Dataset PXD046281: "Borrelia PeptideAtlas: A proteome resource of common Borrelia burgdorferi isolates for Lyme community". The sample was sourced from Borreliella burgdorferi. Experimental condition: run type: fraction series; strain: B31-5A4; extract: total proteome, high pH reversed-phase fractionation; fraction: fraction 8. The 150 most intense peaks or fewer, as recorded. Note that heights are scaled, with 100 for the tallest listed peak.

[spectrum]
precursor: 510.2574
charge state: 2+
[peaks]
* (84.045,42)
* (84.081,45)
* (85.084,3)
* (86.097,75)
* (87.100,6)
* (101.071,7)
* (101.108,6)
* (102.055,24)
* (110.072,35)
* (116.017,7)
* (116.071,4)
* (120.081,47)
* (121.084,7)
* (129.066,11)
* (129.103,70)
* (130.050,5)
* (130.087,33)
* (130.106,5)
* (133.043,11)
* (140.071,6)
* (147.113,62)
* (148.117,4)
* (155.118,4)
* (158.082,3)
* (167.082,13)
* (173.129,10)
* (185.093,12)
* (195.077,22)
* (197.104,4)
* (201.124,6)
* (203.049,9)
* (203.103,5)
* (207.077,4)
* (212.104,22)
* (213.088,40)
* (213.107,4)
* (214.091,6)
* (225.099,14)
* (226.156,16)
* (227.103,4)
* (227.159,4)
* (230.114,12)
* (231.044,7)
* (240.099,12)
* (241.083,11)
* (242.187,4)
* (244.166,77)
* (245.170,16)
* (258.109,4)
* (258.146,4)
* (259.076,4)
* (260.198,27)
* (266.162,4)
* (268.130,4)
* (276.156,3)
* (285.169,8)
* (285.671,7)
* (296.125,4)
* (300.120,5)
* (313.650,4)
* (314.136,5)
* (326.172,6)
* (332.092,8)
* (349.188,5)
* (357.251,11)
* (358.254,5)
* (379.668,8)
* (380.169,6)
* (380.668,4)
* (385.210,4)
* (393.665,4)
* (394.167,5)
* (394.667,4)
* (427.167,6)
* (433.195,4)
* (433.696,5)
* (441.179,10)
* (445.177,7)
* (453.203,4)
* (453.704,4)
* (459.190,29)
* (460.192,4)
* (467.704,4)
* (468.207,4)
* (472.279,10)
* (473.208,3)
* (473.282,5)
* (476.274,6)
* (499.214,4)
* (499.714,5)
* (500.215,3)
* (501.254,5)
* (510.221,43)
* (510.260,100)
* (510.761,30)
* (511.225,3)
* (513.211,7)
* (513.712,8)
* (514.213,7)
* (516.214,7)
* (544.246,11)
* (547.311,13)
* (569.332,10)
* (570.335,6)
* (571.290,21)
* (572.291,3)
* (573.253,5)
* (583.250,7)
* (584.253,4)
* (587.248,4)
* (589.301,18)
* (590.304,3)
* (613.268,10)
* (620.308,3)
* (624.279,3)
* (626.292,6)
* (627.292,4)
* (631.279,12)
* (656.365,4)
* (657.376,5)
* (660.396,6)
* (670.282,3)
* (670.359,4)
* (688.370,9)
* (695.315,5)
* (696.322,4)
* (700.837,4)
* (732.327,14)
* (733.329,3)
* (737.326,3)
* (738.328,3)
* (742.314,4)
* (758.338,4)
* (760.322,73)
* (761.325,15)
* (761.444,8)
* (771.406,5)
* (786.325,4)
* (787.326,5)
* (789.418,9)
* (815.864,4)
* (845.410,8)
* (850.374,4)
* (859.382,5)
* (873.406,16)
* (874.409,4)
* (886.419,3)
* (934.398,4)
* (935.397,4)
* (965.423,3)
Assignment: unidentified